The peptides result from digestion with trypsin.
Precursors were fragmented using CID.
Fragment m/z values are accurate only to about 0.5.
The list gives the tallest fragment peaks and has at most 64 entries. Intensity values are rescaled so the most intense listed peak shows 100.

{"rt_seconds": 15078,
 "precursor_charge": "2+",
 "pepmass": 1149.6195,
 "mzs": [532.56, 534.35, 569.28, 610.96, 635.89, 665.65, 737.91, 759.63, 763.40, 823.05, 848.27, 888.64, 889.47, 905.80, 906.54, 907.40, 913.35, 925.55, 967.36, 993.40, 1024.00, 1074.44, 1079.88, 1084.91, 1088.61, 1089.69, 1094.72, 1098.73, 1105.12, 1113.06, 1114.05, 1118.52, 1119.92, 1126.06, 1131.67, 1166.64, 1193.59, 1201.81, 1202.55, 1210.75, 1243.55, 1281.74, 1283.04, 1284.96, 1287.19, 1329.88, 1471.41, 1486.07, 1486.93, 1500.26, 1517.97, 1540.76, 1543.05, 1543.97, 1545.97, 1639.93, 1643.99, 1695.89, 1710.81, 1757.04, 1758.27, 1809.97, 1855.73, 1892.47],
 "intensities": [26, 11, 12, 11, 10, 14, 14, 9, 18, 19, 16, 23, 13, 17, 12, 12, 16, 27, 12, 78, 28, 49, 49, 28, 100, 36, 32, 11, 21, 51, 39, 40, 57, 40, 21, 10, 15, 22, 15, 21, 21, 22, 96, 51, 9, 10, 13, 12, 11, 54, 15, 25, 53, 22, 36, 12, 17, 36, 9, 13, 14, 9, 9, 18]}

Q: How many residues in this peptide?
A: Residues: 22.

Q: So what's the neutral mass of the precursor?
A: 2297.224 Da = 2 × (m/z − 1.00728).

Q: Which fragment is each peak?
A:
- y7, 759.63
- y8, 888.64
- y8 13C, 889.47
- y10, 1088.61
- y10 13C, 1089.69
- b12-NH3, 1193.59
- y11, 1201.81
- b12, 1210.75
- b13, 1281.74
- y15, 1543.05
- y15 13C, 1543.97
- y16, 1643.99
- b17, 1695.89
- y17, 1757.04

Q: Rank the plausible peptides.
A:
1) EDIAILTGGQVIAEEVGLTLEK (0.99)

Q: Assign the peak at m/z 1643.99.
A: The identity of the m/z 1643.99 peak is y16: the last 16 residues (TGGQVIAEEVGLTLEK), charge 1+.

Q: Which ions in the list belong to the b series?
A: b12, b13 and b17.

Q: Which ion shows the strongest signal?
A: The signal at m/z 1088.61 is annotated y10: the last 10 residues (AEEVGLTLEK), charge 1+.